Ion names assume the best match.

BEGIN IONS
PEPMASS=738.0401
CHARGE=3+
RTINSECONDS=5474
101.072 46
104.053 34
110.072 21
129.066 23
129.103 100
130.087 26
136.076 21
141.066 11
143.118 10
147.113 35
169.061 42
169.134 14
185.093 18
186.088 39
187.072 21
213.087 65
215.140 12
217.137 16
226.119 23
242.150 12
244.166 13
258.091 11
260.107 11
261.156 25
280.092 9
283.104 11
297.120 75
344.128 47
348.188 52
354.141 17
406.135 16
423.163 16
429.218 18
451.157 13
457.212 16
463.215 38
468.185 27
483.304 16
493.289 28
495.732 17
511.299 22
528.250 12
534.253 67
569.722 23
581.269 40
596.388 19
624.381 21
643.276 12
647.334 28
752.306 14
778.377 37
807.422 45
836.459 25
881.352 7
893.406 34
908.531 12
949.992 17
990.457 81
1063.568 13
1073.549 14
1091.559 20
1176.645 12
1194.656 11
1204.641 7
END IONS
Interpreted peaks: 147.113 is y1; 261.156 is y2; 348.188 is y3; 463.215 is y4; 534.253 is y5; 647.334 is y6; 778.377 is y7; 893.406 is y8; 990.457 is y9; 495.732 is y9^2; 807.422 is y15^2; 187.072 is b2; 129.103 is y1-H2O; 130.087 is y1-NH3; 169.061 is b2-H2O; 297.120 is b3-H2O; 354.141 is b4-H2O; 468.185 is b5-H2O; 581.269 is b6-H2O; 1091.559 is b11-H2O; 1204.641 is b12-H2O; 185.093 is int PD-CO; 186.088 is int GQ; 213.087 is int PD; 215.140 is int TI; 344.128 is int PDM; 457.212 is int IPDM; 511.299 is int PVRGT; 528.250 is int PDMIA; 624.381 is int PVRGTI; 643.276 is int PDMIAD; 101.072 is imm. Q; 104.053 is imm. M
Candidate: EGQGNLPVRGTIPDMIADSNK (confidence 99%)
Mods: none; Explained intensity: 71%; Protein: NEDD8-activating enzyme E1 regulatory subunit (Nae1, Q8VBW6); Location: 318-338; Organism: Mus musculus; Observed mass: 2211.098 Da

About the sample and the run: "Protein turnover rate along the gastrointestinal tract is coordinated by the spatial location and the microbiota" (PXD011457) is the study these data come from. The sample originates from Mus musculus. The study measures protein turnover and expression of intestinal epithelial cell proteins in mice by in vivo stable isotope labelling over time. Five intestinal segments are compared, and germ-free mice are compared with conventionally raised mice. Digest: trypsin. Spectra were acquired by HCD fragmentation.